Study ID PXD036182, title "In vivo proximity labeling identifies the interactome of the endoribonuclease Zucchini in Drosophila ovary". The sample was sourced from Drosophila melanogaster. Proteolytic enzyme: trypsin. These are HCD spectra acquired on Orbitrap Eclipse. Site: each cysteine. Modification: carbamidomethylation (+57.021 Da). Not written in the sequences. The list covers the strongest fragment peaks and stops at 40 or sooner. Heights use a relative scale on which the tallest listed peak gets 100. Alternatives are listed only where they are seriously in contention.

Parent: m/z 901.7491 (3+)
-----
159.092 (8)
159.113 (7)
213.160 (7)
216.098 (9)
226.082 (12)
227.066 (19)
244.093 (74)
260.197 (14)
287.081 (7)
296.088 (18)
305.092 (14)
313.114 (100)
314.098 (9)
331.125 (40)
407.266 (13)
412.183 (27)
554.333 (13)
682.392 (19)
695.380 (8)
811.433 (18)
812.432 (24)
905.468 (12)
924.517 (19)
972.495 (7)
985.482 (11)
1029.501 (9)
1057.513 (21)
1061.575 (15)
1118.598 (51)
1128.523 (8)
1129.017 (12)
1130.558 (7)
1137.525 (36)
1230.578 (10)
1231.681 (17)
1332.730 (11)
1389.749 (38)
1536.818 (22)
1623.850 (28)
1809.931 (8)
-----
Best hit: DQSVCGSCWSFGTIGHLEGAFFLK (confidence 99%)
PTMs: only the fixed ones
Elemental formula: C121H175N31O36S2
Theoretical neutral mass: 2702.2257 Da
Error: -0.1 ppm
Source protein: 26-29kD-proteinase (CtsK1, Q9V3U6)
Species: Drosophila melanogaster
Fragment annotation: [(260.20, "y2"), (407.27, "y3"), (554.33, "y4"), (682.39, "y6"), (811.43, "y7"), (924.52, "y8"), (1061.58, "y9"), (1118.60, "y10"), (1231.68, "y11"), (1332.73, "y12"), (1389.75, "y13"), (695.38, "y13 2+"), (1536.82, "y14"), (1623.85, "y15"), (812.43, "y15 2+"), (1809.93, "y16"), (905.47, "y16 2+"), (985.48, "y17 2+"), (1057.51, "y19 2+"), (1137.53, "y20 2+"), (1230.58, "y22 2+"), (244.09, "b2"), (331.13, "b3"), (1128.52, "y20-H2O 2+"), (1129.02, "y20-NH3 2+"), (226.08, "b2-H2O"), (227.07, "b2-NH3"), (313.11, "b3-H2O"), (314.10, "b3-NH3"), (412.18, "b4-H2O"), (216.10, "a2"), (287.08, "internal-CGS-H2O"), (305.09, "internal-CGS"), (159.09, "imm(W)")]